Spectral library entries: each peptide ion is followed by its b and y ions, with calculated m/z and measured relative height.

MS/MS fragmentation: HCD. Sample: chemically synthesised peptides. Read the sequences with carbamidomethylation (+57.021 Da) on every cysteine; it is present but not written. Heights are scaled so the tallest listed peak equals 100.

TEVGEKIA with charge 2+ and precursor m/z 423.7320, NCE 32
203.139 5 y2
231.098 100 b2
259.153 1 y5²⁺
308.687 2 y6²⁺
330.166 3 b3
331.234 19 y3
387.187 1 b4
460.277 4 y4
516.230 2 b5
517.298 28 y5
616.366 30 y6
644.325 2 b6
745.409 3 y7
757.409 2 b7

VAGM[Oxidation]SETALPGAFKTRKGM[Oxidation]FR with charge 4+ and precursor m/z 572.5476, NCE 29
171.113 12 b2
228.134 6 b3
375.170 2 b4
471.259 47 y12³⁺
508.954 3 y13³⁺
520.295 1 y8²⁺
532.633 1 y14³⁺
566.315 16 y15³⁺
591.244 2 b6
593.829 2 y9²⁺
609.330 1 y16³⁺
629.348 3 y10²⁺
638.340 8 y17³⁺
654.339 1 y5
657.859 11 y11²⁺
687.352 3 y18³⁺
692.292 2 b7
706.385 100 y12²⁺
730.038 6 y20³⁺
762.927 7 y13²⁺
763.329 7 b8
798.446 11 y14²⁺
848.969 15 y15²⁺
876.413 1 b9
913.491 4 y16²⁺
957.007 9 y17²⁺

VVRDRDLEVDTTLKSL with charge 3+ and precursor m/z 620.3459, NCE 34
132.102 13 y1
199.144 2 b2
219.134 31 y2
313.690 1 b5²⁺
347.229 18 y3
355.245 2 b3
371.204 26 b6²⁺
427.746 1 b7²⁺
460.313 1 y4
470.272 11 b4
492.267 13 b8²⁺
541.801 6 b9²⁺
599.315 100 b10²⁺
649.839 25 b11²⁺
700.362 77 b12²⁺
741.400 7 b6
756.904 58 b13²⁺
777.435 2 y7
820.952 39 b14²⁺

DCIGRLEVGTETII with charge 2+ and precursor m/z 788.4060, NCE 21
245.186 19 y2
276.065 5 b2
346.234 9 y3
475.276 5 y4
551.271 5 b10²⁺
576.324 2 y5
602.271 4 b5
615.793 18 b11²⁺
633.345 5 y6
666.317 100 b12²⁺
715.356 5 b6
722.859 46 b13²⁺
732.414 9 y7
844.398 19 b7
943.467 39 b8
1000.488 5 b9
1101.536 11 b10
1187.663 5 y11
1230.578 14 b11
1331.626 16 b12

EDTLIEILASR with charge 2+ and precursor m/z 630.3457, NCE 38
175.119 13 y1
245.077 30 b2
262.151 9 y2
333.188 18 y3
346.124 29 b3
446.272 29 y4
459.209 6 b4
559.356 40 y5
572.293 3 b5
688.399 100 y6
801.483 81 y7
914.567 20 y8
1015.615 10 y9
1130.642 2 y10

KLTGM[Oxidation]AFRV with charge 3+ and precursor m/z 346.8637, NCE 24
118.086 3 y1
211.132 2 y3²⁺
242.186 3 b2
246.650 3 y4²⁺
274.149 11 b5²⁺
274.187 11 y2
343.234 2 b3
399.202 1 y7²⁺
400.255 74 b4
421.256 57 y3
492.293 100 y4
547.291 10 b5
618.328 2 b6
639.328 1 y5
696.350 2 y6

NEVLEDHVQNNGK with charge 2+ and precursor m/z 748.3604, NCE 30
147.113 3 y1
204.134 19 y2
244.093 100 b2
318.177 14 y3
343.161 70 b3
432.220 19 y4
456.245 11 b4
560.279 24 y5
577.283 24 y10²⁺
626.818 35 y11²⁺
659.347 16 y6
691.339 5 y12²⁺
796.406 24 y7
837.374 14 b7
911.433 24 y8
936.442 11 b8
1040.476 41 y9
1064.501 8 b9
1153.560 59 y10
1178.544 5 b10
1252.628 16 y11